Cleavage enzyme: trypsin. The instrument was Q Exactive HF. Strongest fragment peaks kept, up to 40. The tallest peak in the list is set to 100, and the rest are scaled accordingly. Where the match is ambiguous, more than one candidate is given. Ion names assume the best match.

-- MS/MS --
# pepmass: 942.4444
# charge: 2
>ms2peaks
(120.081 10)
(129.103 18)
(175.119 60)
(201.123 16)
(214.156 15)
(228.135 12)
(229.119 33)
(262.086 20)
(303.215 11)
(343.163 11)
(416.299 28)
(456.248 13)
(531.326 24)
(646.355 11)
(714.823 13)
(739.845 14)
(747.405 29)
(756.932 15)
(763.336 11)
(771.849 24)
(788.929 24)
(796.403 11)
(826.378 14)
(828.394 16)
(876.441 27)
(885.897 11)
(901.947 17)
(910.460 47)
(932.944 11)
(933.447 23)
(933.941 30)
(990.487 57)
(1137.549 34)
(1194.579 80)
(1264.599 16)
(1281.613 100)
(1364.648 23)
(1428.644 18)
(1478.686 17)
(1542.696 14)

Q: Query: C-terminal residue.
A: R, that is, arginine.

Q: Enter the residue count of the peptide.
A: 16 residues.

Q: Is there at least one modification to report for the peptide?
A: Yes, specifically oxidation on M5.

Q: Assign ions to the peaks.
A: y1 +R (175.119); y2 +K (303.215); y3 +L (416.299); y4 +D (531.326); y5 +D (646.355); y6 +T (747.405); y7 +E (876.441); y8 +N (990.487); y9 +F (1137.549); y10 +G (1194.579); y11 +S (1281.613); y12 +M(ox) (1428.644); y12 2+ (714.823); y13 +N (1542.696); y13 2+ (771.849); y14 2+ +I (828.394); y15 2+ +D (885.897); b2 +ID (229.119); b4 +IN (456.248); y11-NH3 (1264.599); y12-CH4SO (1364.648); y13-CH4SO (1478.686); y13-CH4SO 2+ (739.845); y13-NH3 2+ (763.336); a2 (201.123); precursor-H2O 2+ (933.447); precursor-NH3 2+ (933.941); int. IN (228.135); int. NM(ox) (262.086); int. DIN (343.163); immonium F (120.081)

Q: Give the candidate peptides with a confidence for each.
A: IDINM(ox)SGFNETDDLKR, 0.99

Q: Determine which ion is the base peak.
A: m/z 1281.613, ion y11, the last 11 residues (SGFNETDDLKR), charge 1+.

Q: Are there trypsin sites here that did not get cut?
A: 1 altogether: after K15.